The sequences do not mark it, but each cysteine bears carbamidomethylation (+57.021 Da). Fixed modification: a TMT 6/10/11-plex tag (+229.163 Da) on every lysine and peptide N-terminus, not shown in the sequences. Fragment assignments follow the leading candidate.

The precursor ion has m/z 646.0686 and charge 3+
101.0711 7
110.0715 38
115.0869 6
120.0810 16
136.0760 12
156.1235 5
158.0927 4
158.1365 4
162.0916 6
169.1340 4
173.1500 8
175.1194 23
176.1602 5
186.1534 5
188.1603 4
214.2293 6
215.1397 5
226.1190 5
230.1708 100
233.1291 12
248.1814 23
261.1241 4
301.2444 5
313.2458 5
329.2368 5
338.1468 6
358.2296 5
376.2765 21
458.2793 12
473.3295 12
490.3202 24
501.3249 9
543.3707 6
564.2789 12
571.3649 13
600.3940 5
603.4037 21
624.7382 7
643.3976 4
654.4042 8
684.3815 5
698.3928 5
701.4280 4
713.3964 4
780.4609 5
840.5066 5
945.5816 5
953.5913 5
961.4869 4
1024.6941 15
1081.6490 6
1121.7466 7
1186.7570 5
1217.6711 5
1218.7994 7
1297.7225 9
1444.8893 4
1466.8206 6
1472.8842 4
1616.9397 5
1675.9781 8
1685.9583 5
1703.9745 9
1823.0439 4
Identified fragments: 376.2765 -> y1 +K, 473.3295 -> y2 +P, 1024.6941 -> y5 +PPK, 1121.7466 -> y6 +P, 1218.7994 -> y7 +P, 329.2368 -> b1 +V, 458.2793 -> b2 +E, 571.3649 -> b3 +I, 654.4042 -> b4-CH4SO, 301.2444 -> a1, 543.3707 -> a3, 624.7382 -> parent-CH4SO+++, 230.1708 -> cleaved tag
Suggested sequence: VEIM[Oxidation]PPPPKPK
Confidence: 0.99
Mods: oxidation on M4 | Molecular formula: C82[13C]12H157N16[15N]3O21S | Calculated mass: 1935.1836 Da | Mass error: +0.2 ppm | Intensity explained: 35% | Measured neutral mass: 1935.184 Da | Order taken from the database: P7-K9

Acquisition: This one is from Homo sapiens. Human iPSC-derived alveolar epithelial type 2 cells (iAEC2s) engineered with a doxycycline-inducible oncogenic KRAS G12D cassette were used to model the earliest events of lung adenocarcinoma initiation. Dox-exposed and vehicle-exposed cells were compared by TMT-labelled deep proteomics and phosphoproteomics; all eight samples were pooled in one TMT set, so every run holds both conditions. Sample conditions: strain: iPSC line with NKX2-1 GFP and SFTPC tdTomato reporters; material: iPSC-derived alveolar epithelial type 2 cells; genotype: doxycycline-inducible KRAS G12D in AAVS1; extract: whole proteome; tmt mix: doxycycline vs vehicle. Peptides were generated by digestion with trypsin. The mass spectrometer used for acquisition was Q Exactive HF-X. Where isotope peaks gave a fragment's charge, it was converted to its singly charged m/z.